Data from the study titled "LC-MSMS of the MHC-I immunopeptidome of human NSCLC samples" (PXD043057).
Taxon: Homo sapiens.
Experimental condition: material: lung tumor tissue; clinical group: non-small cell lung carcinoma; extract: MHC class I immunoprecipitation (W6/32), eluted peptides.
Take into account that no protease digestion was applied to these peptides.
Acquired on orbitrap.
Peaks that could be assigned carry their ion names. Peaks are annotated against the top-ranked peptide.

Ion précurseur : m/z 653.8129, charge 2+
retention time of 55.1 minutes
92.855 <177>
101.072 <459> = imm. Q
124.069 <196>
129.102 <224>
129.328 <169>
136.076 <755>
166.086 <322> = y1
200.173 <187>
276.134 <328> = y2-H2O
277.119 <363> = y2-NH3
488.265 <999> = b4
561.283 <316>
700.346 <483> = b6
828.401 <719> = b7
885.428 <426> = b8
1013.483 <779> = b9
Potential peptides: {"MRISPDQGQQF": 0.99}
Mods: none; Chemical formula: C55H87N17O18S; Matched intensity: 71%; Cleavages seen: 6 of 10; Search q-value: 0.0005